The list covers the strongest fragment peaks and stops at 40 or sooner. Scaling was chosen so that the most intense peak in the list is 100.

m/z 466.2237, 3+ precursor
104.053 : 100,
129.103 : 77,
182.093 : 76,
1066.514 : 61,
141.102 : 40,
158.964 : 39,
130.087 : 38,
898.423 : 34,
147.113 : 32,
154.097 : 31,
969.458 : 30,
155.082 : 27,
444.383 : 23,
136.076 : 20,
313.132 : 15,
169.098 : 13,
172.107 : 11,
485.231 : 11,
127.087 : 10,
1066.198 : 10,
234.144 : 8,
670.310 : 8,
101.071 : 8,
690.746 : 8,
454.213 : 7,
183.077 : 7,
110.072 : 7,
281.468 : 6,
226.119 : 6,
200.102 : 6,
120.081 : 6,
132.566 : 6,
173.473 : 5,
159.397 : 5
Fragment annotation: 147.113 (y1); 234.144 (y2); 898.423 (y7); 969.458 (y8); 485.231 (y8^2); 1066.514 (y9); 200.102 (b2); 129.103 (y1-H2O); 130.087 (y1-NH3); 182.093 (b2-H2O); 183.077 (b2-NH3); 313.132 (b3-H2O); 101.071 (a1); 172.107 (a2); 141.102 (PA-CO internal); 169.098 (PA internal); 670.310 (PATDRE internal); 104.053 (M immonium); 136.076 (Y immonium)
Sequences that fit:
#1 QAMPATDREYSK (confident, 99%)
Modifications: none
Calculated mass: 1395.6453 Da
Bond coverage: 6 of 11
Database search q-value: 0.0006
Residues whose order the peaks leave open: Q1-A2, T6-Y10

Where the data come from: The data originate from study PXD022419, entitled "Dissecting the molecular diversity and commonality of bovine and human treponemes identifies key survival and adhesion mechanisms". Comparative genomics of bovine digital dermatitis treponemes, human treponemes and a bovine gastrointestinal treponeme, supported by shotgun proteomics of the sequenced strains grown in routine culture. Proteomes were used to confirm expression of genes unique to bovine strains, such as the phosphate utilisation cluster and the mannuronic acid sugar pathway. Sample conditions: material: cell pellet. Protease for the digest: trypsin. Spectrometer: Q Exactive.